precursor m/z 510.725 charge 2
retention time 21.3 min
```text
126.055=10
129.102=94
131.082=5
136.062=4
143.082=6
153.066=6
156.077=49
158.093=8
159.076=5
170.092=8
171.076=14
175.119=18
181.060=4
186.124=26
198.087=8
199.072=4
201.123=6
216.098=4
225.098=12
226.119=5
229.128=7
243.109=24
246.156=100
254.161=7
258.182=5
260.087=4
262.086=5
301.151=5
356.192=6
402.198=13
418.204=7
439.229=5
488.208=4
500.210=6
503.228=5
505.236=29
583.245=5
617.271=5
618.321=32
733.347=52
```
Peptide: QSSTNM(ox)LSH
Certainty: 99%
Elemental formula: C39H65N13O17S | Calculated mass: 1019.4342 Da | Intensity explained: 21% | Bonds covered: 6 of 8 | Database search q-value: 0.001 | Observed mass: 1019.435 Da
Assigned peaks: 156.077 y1; 198.087 b2-H2O; 199.072 b2-NH3; 216.098 b2; 225.098 y2-H2O; 243.109 y2; 356.192 y3; 439.229 y4-CH4SO; 500.210 b5-H2O; 503.228 y4; 617.271 y5

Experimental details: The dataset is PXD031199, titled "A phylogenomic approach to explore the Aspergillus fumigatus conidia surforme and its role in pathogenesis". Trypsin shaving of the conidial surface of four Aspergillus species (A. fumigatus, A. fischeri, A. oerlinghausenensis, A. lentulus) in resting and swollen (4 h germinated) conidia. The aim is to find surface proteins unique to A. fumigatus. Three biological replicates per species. The sample: material: conidial surface peptides (trypsin shaving); medium: potato dextrose agar. Proteolysis was carried out with trypsin. Spectra were acquired on Q Exactive HF.